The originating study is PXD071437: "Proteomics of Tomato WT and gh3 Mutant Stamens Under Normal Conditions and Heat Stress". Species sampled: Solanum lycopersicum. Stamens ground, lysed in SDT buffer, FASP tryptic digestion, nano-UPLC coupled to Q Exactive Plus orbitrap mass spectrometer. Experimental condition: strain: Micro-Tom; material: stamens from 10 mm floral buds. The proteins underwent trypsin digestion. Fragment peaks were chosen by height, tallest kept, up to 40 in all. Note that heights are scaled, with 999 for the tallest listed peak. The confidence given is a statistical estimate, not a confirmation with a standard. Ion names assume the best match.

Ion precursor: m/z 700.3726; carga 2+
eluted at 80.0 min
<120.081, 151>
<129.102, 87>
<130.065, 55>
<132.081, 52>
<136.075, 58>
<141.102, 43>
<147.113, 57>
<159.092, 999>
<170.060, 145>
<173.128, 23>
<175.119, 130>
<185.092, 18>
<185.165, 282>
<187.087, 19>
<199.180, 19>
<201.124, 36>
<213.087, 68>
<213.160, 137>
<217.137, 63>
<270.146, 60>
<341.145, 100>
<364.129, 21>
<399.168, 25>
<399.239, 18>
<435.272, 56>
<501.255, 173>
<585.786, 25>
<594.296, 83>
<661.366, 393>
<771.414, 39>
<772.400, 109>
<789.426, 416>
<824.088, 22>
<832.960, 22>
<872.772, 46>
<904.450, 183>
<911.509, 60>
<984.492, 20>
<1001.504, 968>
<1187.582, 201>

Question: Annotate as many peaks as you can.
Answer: y1 175.12, y3 435.27, y5 661.37, y6 789.43, y7 904.45, y8 1001.50, y8²⁺ 501.26, y9 1187.58, y9²⁺ 594.30, b2 213.16, b3 399.24, y6-H2O 771.41, y6-NH3 772.40, y9-NH3²⁺ 585.79, a2 185.17, internal-PD-CO 185.09, internal-PD 213.09, internal-PDQ 341.15, internal-WPD 399.17, immonium F 120.08, immonium W 159.09

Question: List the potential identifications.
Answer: VIWPDQPEFIR
Match confidence: very strong, 99%

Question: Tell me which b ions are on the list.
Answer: b2 and b3.